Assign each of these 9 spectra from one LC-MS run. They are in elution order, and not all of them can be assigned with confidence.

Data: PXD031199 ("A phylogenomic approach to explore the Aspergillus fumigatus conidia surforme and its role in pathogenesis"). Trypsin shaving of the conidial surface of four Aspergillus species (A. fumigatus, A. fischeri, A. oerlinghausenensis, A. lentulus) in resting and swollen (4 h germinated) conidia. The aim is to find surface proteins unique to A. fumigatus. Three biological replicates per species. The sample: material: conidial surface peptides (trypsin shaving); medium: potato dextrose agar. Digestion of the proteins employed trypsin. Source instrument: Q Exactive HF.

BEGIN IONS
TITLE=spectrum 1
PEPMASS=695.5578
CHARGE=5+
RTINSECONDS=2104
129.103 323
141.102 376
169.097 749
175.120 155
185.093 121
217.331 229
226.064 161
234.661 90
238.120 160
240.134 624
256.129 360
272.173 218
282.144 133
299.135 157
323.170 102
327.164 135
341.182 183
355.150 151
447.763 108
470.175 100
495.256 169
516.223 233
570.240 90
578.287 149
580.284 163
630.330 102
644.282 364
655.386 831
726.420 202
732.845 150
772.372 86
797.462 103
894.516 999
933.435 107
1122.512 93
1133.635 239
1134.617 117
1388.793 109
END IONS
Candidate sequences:
1) M[Oxidation]RPDQPPAKEPSNPPSPAATPASPAAPAAPASRPK (confidence 0.60)
2) something unlisted (confidence 0.40)
Ion assignments: 894.516 -> y_9, 655.386 -> y_6, 240.134 -> int PAA, 644.282 -> b_5, 256.129 -> int SPA, 129.103 -> y_1-H2O, 1133.635 -> y_12, 516.223 -> b_4, 726.420 -> y_7, 341.182 -> int PAAT, 495.256 -> int PASPAA, 580.284 -> b_5-CH4SO, 238.120 -> int SPA-H2O, 299.135 -> int PSN, 732.845 -> b_13^2+, 327.164 -> int SPAA, 282.144 -> int PPS, 447.763 -> y_9^2+, 797.462 -> y_8, 323.170 -> int QPP, 772.372 -> b_14-H2O^2+

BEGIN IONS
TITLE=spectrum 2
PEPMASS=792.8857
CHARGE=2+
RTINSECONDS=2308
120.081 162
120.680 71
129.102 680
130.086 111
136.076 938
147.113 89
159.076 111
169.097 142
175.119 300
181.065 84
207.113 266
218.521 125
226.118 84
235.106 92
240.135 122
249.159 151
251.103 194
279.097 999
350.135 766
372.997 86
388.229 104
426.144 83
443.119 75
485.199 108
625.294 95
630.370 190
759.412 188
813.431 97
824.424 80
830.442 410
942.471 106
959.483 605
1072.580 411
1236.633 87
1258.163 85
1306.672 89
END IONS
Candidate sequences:
1) YDAYLEAENKVNR (confidence 0.99)
Ion assignments: 279.097 -> b_2, 136.076 -> imm Y, 350.135 -> b_3, 959.483 -> y_8, 1072.580 -> y_9, 830.442 -> y_7, 175.119 -> y_1, 207.113 -> int AY-CO, 251.103 -> a_2, 630.370 -> y_5, 759.412 -> y_6, 942.471 -> y_8-NH3, 388.229 -> y_3, 813.431 -> y_7-NH3, 235.106 -> int AY, 1306.672 -> y_11

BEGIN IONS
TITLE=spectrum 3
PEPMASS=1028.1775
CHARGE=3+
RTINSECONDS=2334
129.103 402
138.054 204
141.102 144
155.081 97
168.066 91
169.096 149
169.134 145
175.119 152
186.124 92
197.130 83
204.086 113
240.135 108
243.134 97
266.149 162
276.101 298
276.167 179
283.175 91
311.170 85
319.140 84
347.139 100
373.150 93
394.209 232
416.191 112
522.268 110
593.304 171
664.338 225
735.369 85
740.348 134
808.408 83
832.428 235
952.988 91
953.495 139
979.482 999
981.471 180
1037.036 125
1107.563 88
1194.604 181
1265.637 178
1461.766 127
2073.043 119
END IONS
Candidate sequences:
1) AGM[Oxidation]APPAQQAAPAPTTSGPVASKPAAAYTETR (confidence 0.90)
Ion assignments: 979.482 -> y_9, 276.101 -> b_3, 394.209 -> int PPAQ, 1194.604 -> y_11, 276.167 -> y_2, 1265.637 -> y_12, 593.304 -> int PPAQQA, 266.149 -> int APP, 175.119 -> y_1, 169.096 -> int AP, 169.134 -> int PV-CO, 141.102 -> int AP-CO, 953.495 -> y_19^2+ iso1, 740.348 -> b_8, 1461.766 -> y_14, 1037.036 -> y_21^2+, 2073.043 -> y_21, 522.268 -> int PPAQQ, 240.135 -> int AAP, 347.139 -> b_4, 155.081 -> int GP, 952.988 -> y_19^2+, 1107.563 -> y_10, 311.170 -> int AAPA, 319.140 -> a_4, 197.130 -> int PV

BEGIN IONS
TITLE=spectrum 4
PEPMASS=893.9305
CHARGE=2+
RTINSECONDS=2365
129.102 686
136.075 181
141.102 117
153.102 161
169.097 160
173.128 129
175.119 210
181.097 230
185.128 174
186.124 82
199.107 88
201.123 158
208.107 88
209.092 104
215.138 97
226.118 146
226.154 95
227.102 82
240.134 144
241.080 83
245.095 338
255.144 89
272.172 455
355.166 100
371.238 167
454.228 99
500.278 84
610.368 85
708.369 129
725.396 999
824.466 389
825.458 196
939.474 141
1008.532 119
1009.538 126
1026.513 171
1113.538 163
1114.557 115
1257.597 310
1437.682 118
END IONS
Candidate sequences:
1) LATPM[Oxidation]GSSSDVPQEVPR (confidence 0.90)
Ion assignments: 725.396 -> y_6, 272.172 -> y_2, 824.466 -> y_7, 245.095 -> int PM[Oxidation], 1257.597 -> y_12, 181.097 -> int TP-H2O, 175.119 -> y_1, 185.128 -> b_2, 1026.513 -> y_9, 371.238 -> y_3, 1113.538 -> y_10, 226.118 -> int PQ, 939.474 -> y_8, 708.369 -> y_6-NH3, 1437.682 -> y_14-CH4SO, 454.228 -> int VPQE, 255.144 -> y_2-NH3, 199.107 -> int TP, 500.278 -> y_4

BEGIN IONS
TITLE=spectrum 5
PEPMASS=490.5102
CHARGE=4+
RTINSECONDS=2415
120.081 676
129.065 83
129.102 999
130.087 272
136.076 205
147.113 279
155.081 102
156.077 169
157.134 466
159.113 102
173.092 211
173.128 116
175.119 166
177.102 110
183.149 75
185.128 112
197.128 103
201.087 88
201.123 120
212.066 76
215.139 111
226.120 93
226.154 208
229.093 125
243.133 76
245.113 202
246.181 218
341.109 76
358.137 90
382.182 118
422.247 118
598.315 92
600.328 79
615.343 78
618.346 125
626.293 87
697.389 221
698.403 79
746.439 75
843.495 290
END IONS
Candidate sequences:
1) AINNEQLEGFPKKDEVK (confidence 0.90)
Ion assignments: 129.102 -> y_1-H2O, 120.081 -> imm F, 157.134 -> a_2, 843.495 -> y_7, 147.113 -> y_1, 130.087 -> y_1-NH3, 697.389 -> int PKKDEV, 246.181 -> y_2, 618.346 -> y_5, 422.247 -> y_7^2+, 185.128 -> b_2, 598.315 -> int PKKDE, 358.137 -> int NNE, 746.439 -> y_6

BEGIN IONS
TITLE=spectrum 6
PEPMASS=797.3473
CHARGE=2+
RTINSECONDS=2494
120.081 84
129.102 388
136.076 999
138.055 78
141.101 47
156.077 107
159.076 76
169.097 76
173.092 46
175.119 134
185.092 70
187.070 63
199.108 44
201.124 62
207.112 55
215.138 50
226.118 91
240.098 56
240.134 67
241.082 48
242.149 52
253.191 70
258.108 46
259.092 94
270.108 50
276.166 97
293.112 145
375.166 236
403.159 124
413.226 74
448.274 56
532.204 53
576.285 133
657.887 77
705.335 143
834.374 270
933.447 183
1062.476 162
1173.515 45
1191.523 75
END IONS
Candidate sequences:
1) [Gln->pyro-Glu]-QGAYEEVEEYHTR (confidence 0.99)
Ion assignments: 136.076 -> imm Y, 834.374 -> y_6, 375.166 -> a_4, 933.447 -> y_7, 1062.476 -> y_8, 293.112 -> int YE, 705.335 -> y_5, 175.119 -> y_1, 576.285 -> y_4, 403.159 -> b_4, 276.166 -> y_2, 259.092 -> int EE, 1191.523 -> y_9, 413.226 -> y_3, 240.098 -> b_3, 532.204 -> b_5, 241.082 -> int EE-H2O, 1173.515 -> y_9-H2O

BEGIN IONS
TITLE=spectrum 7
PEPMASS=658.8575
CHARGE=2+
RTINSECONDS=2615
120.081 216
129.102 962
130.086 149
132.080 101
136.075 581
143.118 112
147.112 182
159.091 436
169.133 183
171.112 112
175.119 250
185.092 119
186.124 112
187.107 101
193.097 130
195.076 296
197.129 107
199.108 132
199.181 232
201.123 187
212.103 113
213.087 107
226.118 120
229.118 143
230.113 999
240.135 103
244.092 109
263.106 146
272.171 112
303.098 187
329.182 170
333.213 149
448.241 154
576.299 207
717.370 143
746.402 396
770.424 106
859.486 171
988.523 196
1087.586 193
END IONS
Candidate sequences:
1) TQVELGIQDSVK (confidence 0.99)
Ion assignments: 230.113 -> b_2, 129.102 -> y_1-H2O, 746.402 -> y_7, 576.299 -> y_5, 988.523 -> y_9, 1087.586 -> y_10, 147.112 -> y_1, 859.486 -> y_8, 329.182 -> b_3, 448.241 -> y_4, 333.213 -> y_3, 130.086 -> y_1-NH3, 212.103 -> b_2-H2O, 213.087 -> b_2-NH3

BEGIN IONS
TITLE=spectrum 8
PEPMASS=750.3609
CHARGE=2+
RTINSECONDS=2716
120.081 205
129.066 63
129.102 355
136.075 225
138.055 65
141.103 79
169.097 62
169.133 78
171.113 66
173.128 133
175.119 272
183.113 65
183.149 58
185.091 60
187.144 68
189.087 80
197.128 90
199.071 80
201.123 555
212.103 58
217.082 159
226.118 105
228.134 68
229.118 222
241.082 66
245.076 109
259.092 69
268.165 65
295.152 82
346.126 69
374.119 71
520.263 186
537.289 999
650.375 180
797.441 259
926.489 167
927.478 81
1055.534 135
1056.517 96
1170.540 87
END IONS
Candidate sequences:
1) DLTDEEFIPQHR (confidence 0.99)
Ion assignments: 537.289 -> y_4, 201.123 -> a_2, 175.119 -> y_1, 797.441 -> y_6, 229.118 -> b_2, 120.081 -> imm F, 520.263 -> y_4-NH3, 650.375 -> y_5, 926.489 -> y_7, 217.082 -> int TD, 1055.534 -> y_8, 245.076 -> int DE, 226.118 -> int PQ, 1170.540 -> y_9, 295.152 -> y_2-NH3, 189.087 -> int TD-CO, 199.071 -> int TD-H2O, 374.119 -> int DEE, 346.126 -> int TDE, 259.092 -> int EE, 241.082 -> int EE-H2O

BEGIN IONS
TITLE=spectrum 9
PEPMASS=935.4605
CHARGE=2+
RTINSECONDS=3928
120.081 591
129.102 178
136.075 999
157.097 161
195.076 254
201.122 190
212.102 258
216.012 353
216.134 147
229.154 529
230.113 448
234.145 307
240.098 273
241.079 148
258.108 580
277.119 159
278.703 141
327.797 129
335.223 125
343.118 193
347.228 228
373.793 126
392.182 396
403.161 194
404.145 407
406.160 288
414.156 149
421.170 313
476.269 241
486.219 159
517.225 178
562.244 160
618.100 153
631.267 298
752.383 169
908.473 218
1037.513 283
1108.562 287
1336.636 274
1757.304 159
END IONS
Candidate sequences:
1) QEYLDLAEGVFEELSK (confidence 0.99)
Ion assignments: 136.075 -> imm Y, 120.081 -> imm F, 258.108 -> b_2, 230.113 -> a_2, 404.145 -> b_3-NH3, 392.182 -> int YLD, 421.170 -> b_3, 234.145 -> y_2, 631.267 -> b_5-H2O, 406.160 -> int FEE, 1108.562 -> y_10, 1037.513 -> y_9, 240.098 -> b_2-H2O, 476.269 -> y_4, 347.228 -> y_3, 908.473 -> y_8, 403.161 -> b_3-H2O, 201.122 -> int LS, 129.102 -> y_1-H2O, 517.225 -> b_4-NH3, 752.383 -> y_6, 157.097 -> int GV, 277.119 -> int FE, 241.079 -> b_2-NH3, 216.134 -> y_2-H2O